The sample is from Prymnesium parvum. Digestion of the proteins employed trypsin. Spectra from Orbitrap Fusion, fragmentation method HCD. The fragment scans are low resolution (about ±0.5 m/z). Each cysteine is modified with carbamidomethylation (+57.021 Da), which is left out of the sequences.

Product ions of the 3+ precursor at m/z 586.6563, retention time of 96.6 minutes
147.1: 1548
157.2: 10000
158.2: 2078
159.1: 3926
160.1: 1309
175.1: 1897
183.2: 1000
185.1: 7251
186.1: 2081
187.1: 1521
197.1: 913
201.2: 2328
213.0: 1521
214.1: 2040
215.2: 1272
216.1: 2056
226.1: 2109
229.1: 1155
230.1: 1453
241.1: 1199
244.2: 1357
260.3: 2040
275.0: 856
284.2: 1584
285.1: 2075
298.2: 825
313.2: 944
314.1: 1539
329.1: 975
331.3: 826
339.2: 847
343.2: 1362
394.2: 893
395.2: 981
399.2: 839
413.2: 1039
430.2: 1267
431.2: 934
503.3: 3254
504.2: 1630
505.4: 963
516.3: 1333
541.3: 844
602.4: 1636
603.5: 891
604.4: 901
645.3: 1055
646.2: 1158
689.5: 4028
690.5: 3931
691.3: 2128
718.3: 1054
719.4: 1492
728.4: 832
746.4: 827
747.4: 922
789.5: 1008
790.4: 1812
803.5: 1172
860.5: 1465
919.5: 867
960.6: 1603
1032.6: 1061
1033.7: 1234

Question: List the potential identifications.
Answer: AIVDSQINDLSVGSVLK
Estimated confidence: confident

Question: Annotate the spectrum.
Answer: y1 at 147.1 | a2 at 157.2 | b2 at 185.1 | y2 at 260.3 | b3 at 284.2 | b4 at 399.2 | y5 at 503.3 | y10²⁺ at 516.3 | y6 at 602.4 | y7 at 689.5